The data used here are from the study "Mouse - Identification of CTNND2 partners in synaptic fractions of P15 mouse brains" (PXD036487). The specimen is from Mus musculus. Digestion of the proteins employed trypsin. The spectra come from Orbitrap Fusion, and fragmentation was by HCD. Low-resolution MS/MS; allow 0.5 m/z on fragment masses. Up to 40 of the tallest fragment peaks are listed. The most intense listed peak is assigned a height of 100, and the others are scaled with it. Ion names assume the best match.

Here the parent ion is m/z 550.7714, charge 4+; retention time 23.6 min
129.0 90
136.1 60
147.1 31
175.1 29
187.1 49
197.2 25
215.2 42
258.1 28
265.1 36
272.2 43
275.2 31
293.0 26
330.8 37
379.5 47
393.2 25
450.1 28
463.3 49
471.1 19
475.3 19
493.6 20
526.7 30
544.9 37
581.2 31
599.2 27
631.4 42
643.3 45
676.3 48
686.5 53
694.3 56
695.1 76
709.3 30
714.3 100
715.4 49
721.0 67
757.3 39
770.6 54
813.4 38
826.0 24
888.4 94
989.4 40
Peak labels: 714.3 b(6); 129.0 y(1)-18; 694.3 y(12)^2; 715.4 b(6) 13C; 463.3 y(12)^3; 676.3 y(6); 643.3 b(5); 813.4 b(7); 581.2 y(10)^2; 275.2 y(2); 147.1 y(1)
First choice: WRNGEAVPEDEQISAKDQK 90%
Modifications: none
Mass error: +0.4 ppm
Share of listed intensity explained: 33%
Bond coverage: 7 of 18
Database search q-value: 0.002
Neutral mass: 2199.056 Da